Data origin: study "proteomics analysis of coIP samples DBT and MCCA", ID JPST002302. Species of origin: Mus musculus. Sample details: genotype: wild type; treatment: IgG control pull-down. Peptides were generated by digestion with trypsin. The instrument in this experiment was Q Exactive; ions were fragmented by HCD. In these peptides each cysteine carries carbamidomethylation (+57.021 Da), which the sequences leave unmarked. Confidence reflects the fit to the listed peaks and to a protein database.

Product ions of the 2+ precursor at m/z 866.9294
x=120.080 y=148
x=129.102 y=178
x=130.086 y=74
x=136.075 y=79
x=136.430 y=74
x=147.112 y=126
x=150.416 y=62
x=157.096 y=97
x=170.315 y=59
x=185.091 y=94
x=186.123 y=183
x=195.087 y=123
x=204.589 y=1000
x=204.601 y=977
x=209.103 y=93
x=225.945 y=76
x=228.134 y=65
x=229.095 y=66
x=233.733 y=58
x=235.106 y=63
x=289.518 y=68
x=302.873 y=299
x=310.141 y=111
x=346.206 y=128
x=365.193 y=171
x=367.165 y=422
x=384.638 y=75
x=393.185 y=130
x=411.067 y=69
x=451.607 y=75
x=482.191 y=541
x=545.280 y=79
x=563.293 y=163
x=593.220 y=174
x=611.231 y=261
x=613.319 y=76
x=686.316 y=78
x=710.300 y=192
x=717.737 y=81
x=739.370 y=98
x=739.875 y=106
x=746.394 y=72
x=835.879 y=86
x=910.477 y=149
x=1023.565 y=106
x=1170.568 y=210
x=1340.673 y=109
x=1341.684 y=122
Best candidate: no reliable match